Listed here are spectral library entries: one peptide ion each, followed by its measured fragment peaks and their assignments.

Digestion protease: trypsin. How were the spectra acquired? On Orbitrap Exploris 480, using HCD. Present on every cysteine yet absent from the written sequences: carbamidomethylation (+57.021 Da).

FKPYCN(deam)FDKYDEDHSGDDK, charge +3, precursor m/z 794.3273
120.0816 9 imm F
129.1032 100 y1-H2O+
130.0873 2 y1-NH3+
133.0441 1 imm C(cam)
136.0767 3 imm Y
147.1138 2 y1+
210.0262 2
231.1511 3
233.1300 10 internal PY-CO
244.1301 2 y2-H2O+
245.1153 2 y2-NH3+
259.1464 2 b2-NH3+
261.1256 4 internal PY
262.1419 10 y2+
276.0676 1 internal CN(deam)
276.1727 6 b2+
393.1621 2
421.1577 4 internal PYC
434.1919 4 y4+
521.2236 8 y5+
521.2657 1
536.1814 2 internal PYCN(deam)
654.7734 2 y11++
658.2825 8 y6+
696.6092 2
702.6147 4 y17+++
773.3141 3 y7+
785.8246 1 y13++
797.3022 2
798.2889 4
843.3456 2 y14++
843.8354 2
902.3569 4 y8+
913.8393 1
914.3521 4 y15-H2O++
922.8546 5
923.3542 8 y15++
926.3831 3
980.3649 4
989.3715 3
995.8875 2 y16-H2O++
1004.3996 1
1004.8915 6 y16++
1017.3880 4 y9+
1035.4193 1
1044.4138 5 y17-H2O++
1044.9102 8 y17-NH3++
1052.9250 3
1053.4180 24 y17++
1071.4514 1
1089.4515 1
1162.4386 1 y10-H2O+
1180.4493 7 y10+
1204.4816 2
1308.5352 2 y11+
1309.5487 3 y11+ isotope
1423.5702 3 y12+
1424.5538 2
1448.5564 3
1570.6587 2 y13+
1585.5881 1
1685.6736 1 y14+
1719.0730 1
1845.6802 2 y15+
Confidence: 99%

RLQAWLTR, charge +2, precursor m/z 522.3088
120.0814 1
129.1030 2
130.0661 5
136.0766 2
140.0825 2
141.1035 2
144.0776 3
157.1095 11 y1-H2O+
158.0935 9 y1-NH3+
159.0925 8 imm W
175.1201 51 y1+
183.1505 5
187.1449 2 internal LT-CO
210.1621 2
215.1407 2 internal LT
225.1727 10
240.1368 2
241.1306 2
253.1675 5 b2-NH3+
259.1416 13 y2-NH3+
276.1686 4 y2+
305.6782 2
314.1917 3
328.1905 2 b5++
372.2255 3 y3-NH3+
389.2538 2 y3+
398.2529 3 b3+
435.2529 2 b7++
441.2947 3 a4+
452.2661 3 b4-NH3+
469.2914 11 b4+
491.2952 1
491.7901 5
500.2976 8
504.7947 4
505.2879 2
513.3063 7 p-H2O++
513.7989 100 p-NH3++
575.3331 6 y4+
610.3500 2
619.3648 2
627.3757 6 a5+
638.3430 7 b5-NH3+
639.4012 2
646.3723 9 y5+
655.3726 18 b5+
723.4338 2
732.4492 2
740.4598 9 a6+
751.4305 5 b6-NH3+
757.4045 3 y6-NH3+
768.4556 19 b6+
774.4309 16 y6+
803.4892 3
824.4820 2
825.4869 5
841.5103 10 a7+
851.4977 3 b7-H2O+
852.4839 3 b7-NH3+
869.5038 11 b7+
874.5267 2
887.5151 23 y7+
897.4988 3
984.5681 11
Confidence: 99%